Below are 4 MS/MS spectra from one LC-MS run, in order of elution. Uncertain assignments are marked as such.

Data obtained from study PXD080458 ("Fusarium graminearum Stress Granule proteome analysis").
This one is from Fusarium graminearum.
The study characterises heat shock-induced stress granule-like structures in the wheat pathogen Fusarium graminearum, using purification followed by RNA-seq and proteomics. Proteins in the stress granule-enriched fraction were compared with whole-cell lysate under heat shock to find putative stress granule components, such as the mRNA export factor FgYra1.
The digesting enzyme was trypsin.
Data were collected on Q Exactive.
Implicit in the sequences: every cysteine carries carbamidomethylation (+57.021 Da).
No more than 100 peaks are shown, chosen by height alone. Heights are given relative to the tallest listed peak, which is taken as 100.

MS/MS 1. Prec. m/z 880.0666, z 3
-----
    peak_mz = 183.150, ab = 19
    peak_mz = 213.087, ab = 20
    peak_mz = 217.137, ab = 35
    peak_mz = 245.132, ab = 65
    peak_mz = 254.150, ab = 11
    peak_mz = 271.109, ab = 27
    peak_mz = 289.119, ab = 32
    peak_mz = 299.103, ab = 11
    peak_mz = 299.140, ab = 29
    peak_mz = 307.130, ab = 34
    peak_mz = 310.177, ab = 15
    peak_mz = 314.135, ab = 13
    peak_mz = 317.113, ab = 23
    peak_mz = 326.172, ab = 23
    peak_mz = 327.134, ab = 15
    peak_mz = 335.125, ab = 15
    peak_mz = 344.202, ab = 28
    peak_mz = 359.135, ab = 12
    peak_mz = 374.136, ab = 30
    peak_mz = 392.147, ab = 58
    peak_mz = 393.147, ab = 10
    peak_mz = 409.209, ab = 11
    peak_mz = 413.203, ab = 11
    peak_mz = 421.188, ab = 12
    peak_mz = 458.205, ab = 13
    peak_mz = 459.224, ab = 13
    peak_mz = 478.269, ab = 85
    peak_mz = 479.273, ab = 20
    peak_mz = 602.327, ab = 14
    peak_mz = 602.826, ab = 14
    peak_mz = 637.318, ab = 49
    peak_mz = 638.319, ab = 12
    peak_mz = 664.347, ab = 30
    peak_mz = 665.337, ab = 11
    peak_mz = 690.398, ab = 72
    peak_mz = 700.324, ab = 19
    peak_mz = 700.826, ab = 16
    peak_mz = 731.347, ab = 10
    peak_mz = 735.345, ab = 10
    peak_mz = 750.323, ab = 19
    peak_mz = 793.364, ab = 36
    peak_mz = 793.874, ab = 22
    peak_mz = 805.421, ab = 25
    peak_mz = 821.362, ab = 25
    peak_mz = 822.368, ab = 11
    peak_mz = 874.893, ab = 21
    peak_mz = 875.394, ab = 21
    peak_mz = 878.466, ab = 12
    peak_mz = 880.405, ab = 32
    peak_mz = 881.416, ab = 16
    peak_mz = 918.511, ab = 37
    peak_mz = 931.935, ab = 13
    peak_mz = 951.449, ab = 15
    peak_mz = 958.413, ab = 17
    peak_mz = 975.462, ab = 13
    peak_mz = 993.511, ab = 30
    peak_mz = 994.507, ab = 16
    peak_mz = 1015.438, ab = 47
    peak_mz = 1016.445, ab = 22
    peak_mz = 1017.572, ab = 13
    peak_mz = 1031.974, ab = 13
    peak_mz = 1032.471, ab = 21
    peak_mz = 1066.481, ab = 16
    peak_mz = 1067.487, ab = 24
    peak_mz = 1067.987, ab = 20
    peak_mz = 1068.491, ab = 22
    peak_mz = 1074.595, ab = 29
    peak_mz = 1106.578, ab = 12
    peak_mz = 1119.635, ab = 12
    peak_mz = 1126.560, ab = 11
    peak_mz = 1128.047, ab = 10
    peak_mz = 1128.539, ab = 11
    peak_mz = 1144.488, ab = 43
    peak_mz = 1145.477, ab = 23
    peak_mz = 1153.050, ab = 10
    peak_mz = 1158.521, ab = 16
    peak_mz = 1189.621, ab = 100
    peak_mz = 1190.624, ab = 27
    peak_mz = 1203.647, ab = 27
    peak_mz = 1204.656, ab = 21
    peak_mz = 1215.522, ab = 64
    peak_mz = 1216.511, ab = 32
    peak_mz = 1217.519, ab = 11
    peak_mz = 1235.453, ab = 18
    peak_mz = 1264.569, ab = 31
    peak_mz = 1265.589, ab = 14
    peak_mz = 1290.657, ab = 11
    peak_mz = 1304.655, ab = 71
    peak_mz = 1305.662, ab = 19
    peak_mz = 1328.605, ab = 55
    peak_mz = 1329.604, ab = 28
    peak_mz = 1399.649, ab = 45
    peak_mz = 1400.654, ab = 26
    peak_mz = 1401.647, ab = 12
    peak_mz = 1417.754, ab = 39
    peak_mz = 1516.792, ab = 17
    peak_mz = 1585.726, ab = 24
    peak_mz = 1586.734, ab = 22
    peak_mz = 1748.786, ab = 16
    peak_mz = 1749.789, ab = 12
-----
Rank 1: (+42.01)-EYGLANSLYWALAEGHACEQSAR (45%)
Measured neutral mass: 2637.178 Da
Peak annotations: 307.130 = a2 | 317.113 = b2-H2O | 335.125 = b2 | 374.136 = b3-H2O | 392.147 = b3 | 393.147 = b3 isotope | 421.188 = internal YWA | 700.324 = y13++ | 700.826 = y13++ isotope | 750.323 = y6 | 793.364 = y14++ | 821.362 = y7 | 822.368 = y7 isotope | 874.893 = y15++ | 875.394 = y15++ isotope | 958.413 = y8 | 1015.438 = y9 | 1016.445 = y9 isotope | 1031.974 = y18++ | 1032.471 = y18++ isotope | 1067.487 = y19++ | 1067.987 = y19++ isotope | 1068.491 = y19++ 2nd isotope | 1144.488 = y10 | 1215.522 = y11 | 1328.605 = y12 | 1329.604 = y12 isotope | 1399.649 = y13 | 1400.654 = y13 isotope | 1401.647 = y13 2nd isotope | 1585.726 = y14 | 1586.734 = y14 isotope | 1748.786 = y15 | 1749.789 = y15 isotope

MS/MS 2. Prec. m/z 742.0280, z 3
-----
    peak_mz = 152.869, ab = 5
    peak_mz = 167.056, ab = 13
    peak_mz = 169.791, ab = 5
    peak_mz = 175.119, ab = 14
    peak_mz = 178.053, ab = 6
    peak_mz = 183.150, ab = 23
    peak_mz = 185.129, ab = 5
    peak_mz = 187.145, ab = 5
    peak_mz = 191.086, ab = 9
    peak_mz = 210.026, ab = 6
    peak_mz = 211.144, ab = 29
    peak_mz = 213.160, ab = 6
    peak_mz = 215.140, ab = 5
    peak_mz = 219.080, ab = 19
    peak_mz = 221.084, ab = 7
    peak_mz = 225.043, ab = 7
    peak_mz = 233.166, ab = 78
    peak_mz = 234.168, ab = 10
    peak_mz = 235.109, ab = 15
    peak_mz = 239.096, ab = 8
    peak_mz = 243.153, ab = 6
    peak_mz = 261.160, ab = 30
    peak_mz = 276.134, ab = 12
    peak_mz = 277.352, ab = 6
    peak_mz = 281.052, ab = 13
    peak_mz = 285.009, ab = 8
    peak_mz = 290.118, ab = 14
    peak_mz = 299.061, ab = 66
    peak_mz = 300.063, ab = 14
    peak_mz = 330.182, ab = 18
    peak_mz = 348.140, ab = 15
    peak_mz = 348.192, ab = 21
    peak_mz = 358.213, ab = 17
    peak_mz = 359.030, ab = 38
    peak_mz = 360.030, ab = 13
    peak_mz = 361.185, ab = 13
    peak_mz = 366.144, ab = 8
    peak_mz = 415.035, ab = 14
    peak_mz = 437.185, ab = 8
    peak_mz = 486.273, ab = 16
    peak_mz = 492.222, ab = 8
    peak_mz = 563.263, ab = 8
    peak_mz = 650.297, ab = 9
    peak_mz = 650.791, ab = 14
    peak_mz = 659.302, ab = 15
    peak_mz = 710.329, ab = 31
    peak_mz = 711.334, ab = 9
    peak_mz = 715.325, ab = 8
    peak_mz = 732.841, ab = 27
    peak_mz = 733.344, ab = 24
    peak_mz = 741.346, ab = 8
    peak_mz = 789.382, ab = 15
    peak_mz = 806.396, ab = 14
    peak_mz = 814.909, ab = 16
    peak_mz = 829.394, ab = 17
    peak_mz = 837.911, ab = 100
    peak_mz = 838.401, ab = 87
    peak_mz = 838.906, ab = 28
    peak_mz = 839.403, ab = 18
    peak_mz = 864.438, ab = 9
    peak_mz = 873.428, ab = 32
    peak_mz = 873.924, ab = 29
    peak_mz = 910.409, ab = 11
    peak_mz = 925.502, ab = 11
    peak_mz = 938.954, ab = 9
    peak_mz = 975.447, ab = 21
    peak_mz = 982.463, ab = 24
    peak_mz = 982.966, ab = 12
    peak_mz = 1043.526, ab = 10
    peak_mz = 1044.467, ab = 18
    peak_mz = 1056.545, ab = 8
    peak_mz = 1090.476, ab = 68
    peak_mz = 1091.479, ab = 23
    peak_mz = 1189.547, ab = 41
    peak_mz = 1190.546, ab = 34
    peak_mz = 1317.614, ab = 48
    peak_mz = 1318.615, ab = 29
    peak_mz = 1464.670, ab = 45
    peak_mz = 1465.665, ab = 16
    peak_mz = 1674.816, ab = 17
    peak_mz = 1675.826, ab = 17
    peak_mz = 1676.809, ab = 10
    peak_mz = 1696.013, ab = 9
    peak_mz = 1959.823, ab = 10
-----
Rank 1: IFSMAPLFQVS(+27.99)HQFAMGER (90%)
Elemental formula: C101H150N26O27S2; Calculated mass: 2223.0605 Da; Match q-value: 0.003; Protein: Translocase of outer membrane 40 kDa subunit (FUG_LOCUS421448, A0A2H3HET7); Measured neutral mass: 2223.062 Da; Stretches of unproven order: I1-F2, G17-E18
Peak annotations: 175.119 = y1 | 183.150 = internal PL-CO | 191.086 = internal SM-CO | 211.144 = internal PL | 219.080 = internal SM | 233.166 = a2 | 234.168 = a2 isotope | 235.109 = internal FS | 243.153 = b2-H2O | 261.160 = b2 | 276.134 = internal FQ | 290.118 = internal SMA | 330.182 = b3-H2O | 348.192 = b3 | 358.213 = internal PLF | 361.185 = y3 | 437.185 = internal FSMA | 486.273 = internal PLFQ | 492.222 = y4 | 563.263 = y5 | 650.297 = y11-H2O++ | 650.791 = y11-NH3++ | 659.302 = y11++ | 710.329 = y6 | 711.334 = y6 isotope | 732.841 = y12++ | 733.344 = y12++ isotope | 789.382 = y13++ | 829.394 = y14-NH3++ | 837.911 = y14++ | 838.401 = y7 | 839.403 = y7 isotope | 873.428 = y15++ | 873.924 = y15++ isotope | 938.954 = y16++ | 975.447 = y8 | 982.463 = y17++ | 982.966 = y17++ isotope | 1090.476 = y9 | 1091.479 = y9 isotope | 1189.547 = y10 | 1190.546 = y10 isotope | 1317.614 = y11 | 1318.615 = y11 isotope | 1464.670 = y12 | 1465.665 = y12 isotope | 1674.816 = y14 | 1675.826 = y14 isotope

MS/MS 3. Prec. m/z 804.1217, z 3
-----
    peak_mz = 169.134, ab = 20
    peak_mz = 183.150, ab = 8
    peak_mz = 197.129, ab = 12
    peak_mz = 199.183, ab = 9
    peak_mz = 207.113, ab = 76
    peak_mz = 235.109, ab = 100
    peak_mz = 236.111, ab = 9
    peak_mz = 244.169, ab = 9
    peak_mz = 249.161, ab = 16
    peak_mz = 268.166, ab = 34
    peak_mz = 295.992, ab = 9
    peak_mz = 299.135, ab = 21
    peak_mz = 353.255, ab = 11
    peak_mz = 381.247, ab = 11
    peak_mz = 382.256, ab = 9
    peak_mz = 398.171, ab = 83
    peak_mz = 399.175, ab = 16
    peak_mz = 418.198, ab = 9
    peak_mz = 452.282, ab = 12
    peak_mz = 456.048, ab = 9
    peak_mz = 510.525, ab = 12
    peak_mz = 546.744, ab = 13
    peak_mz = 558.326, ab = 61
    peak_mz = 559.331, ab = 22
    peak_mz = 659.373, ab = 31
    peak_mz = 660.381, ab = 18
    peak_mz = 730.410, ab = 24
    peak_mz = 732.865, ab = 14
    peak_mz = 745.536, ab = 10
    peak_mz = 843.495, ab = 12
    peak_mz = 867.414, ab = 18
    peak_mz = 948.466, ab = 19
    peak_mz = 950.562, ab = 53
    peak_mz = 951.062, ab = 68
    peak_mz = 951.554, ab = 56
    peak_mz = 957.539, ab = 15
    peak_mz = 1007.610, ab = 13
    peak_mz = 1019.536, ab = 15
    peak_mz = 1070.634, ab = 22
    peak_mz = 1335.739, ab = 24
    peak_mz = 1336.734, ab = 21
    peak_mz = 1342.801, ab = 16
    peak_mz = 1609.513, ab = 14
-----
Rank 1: SFYLPVALALHQLNLATPSNLK (90%)
Elemental formula: C113H180N28O30; Calculated mass: 2409.3420 Da; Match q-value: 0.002; Protein: Farnesyl pyrophosphate synthase ERG20 (ERG20, V6RG22); Measured neutral mass: 2409.343 Da; Stretches of unproven order: S1-F2, P5-L10, H11-Q12, P18-K22
Peak annotations: 169.134 = internal PV-CO | 197.129 = internal PV | 207.113 = a2 | 235.109 = b2 | 236.111 = b2 isotope | 268.166 = internal PVA | 299.135 = internal PSN | 398.171 = b3 | 399.175 = b3 isotope | 558.326 = y5 | 559.331 = y5 isotope | 659.373 = y6 | 660.381 = y6 isotope | 730.410 = y7 | 843.495 = y8 | 950.562 = y18++ | 951.062 = y18++ isotope | 957.539 = y9 | 1070.634 = y10 | 1335.739 = y12 | 1336.734 = y12 isotope

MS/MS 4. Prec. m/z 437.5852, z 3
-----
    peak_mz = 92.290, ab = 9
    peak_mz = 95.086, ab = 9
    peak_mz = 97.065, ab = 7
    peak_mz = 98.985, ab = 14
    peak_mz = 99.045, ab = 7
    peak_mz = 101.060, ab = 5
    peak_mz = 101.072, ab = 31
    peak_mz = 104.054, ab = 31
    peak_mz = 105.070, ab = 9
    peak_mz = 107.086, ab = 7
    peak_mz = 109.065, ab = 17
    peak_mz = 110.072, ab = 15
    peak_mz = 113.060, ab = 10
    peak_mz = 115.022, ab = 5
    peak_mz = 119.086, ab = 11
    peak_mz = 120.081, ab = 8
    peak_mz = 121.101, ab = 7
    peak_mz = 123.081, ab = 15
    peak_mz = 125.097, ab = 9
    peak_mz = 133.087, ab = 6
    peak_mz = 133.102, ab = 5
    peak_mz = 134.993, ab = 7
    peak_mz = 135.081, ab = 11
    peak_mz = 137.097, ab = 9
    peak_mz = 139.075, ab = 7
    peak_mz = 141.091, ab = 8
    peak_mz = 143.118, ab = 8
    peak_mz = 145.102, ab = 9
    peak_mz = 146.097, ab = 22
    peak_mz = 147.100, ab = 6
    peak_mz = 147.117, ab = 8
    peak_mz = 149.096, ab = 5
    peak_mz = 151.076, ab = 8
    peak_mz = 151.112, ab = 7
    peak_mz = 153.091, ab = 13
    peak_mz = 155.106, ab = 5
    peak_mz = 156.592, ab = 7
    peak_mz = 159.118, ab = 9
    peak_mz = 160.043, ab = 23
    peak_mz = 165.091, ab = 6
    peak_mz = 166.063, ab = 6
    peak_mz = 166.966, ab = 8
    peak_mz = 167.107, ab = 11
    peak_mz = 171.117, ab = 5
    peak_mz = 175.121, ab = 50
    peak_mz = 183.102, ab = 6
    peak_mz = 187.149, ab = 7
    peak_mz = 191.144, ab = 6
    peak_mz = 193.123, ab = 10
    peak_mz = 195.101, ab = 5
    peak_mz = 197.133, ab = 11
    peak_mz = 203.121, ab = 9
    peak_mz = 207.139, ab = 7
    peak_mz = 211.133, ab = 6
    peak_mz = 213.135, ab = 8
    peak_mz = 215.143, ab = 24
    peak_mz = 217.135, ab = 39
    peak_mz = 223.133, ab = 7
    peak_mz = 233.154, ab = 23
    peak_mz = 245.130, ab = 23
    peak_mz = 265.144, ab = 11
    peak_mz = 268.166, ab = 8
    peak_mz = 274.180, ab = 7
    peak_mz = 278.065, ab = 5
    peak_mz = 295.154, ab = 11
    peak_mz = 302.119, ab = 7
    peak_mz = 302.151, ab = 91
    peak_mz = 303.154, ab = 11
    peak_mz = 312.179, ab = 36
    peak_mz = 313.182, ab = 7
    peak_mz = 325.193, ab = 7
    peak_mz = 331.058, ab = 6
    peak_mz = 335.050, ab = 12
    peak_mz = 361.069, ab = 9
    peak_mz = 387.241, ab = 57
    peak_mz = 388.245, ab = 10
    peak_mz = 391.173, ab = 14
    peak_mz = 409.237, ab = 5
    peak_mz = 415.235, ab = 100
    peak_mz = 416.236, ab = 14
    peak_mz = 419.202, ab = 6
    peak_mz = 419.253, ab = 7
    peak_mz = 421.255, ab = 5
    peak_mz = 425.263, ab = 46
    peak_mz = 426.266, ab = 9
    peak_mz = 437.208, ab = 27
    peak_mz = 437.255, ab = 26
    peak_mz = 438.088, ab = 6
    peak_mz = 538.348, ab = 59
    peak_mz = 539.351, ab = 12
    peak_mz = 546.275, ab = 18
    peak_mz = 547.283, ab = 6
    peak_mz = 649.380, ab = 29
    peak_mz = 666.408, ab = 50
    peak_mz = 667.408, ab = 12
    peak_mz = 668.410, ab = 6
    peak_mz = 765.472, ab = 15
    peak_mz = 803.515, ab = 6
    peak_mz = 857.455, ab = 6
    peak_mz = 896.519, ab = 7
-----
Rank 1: (+26.02)-FAGLMVQLLHR (90%)
Calculated mass: 1309.7329 Da; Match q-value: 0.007; Protein: Uncharacterized protein (FUG_LOCUS350141, A0A2H3FU98); Measured neutral mass: 1309.734 Da; Stretches of unproven order: F1-A2
Peak annotations: 101.072 = immonium Q | 104.054 = immonium M | 110.072 = immonium H | 120.081 = immonium F | 146.097 = a1 | 147.100 = a1 isotope | 156.592 = y2++ | 175.121 = y1 | 213.135 = y3++ | 217.135 = a2 | 245.130 = b2 | 295.154 = y2-NH3 | 302.151 = b3 | 303.154 = b3 isotope | 312.179 = y2 | 313.182 = y2 isotope | 325.193 = y5-NH3++ | 387.241 = a4 | 388.245 = a4 isotope | 415.235 = b4 | 416.236 = b4 isotope | 425.263 = y3 | 426.266 = y3 isotope | 538.348 = y4 | 539.351 = y4 isotope | 546.275 = b5 | 547.283 = b5 isotope | 649.380 = y5-NH3 | 666.408 = y5 | 667.408 = y5 isotope | 668.410 = y5 2nd isotope | 765.472 = y6 | 896.519 = y7